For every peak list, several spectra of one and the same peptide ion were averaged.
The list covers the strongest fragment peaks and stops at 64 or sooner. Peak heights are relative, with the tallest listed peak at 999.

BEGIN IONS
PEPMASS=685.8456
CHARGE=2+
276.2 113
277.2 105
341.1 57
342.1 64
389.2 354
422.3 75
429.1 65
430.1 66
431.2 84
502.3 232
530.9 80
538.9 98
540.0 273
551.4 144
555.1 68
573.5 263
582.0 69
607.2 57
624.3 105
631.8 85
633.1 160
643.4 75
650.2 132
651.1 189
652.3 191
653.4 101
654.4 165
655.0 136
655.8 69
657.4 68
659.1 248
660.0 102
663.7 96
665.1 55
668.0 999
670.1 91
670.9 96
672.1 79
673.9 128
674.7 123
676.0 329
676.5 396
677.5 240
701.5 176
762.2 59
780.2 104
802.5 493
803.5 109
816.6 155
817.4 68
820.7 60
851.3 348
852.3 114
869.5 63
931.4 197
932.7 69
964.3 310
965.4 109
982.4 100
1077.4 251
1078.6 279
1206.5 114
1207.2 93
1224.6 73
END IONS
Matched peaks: y2 (276.2), y3 (389.2), y4 (502.3), y5 (573.5), y6 (701.5), y7 (802.5), y8 (931.4), y9 (1078.6), y9++ (540.0), b5 (670.1), b7 (869.5), b8 (982.4), b3-H2O (422.3), b4-H2O (551.4), b5-H2O (652.3), b6-H2O (780.2), b7-H2O (851.3), b9-H2O (1077.4), b10-H2O (1206.5), precursor-H2O++ (676.5), b5-H2O 13C (653.4), y7 13C (803.5), b7-H2O 13C (852.3)
Likeliest peptide: EYFETQALLEK
Assignment confidence: confident, 99%
Runners-up: nothing close
PTMs: none
Calculated mass: 1369.6765 Da
Explained intensity: 45%
Cleavages seen: 8 of 10
Residues whose order the peaks leave open: E1-Y2, E10-K11

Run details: Sample origin: Schizosaccharomyces pombe. Precursor fragmentation: CID. MS2 resolution: low (0.5 m/z tolerance).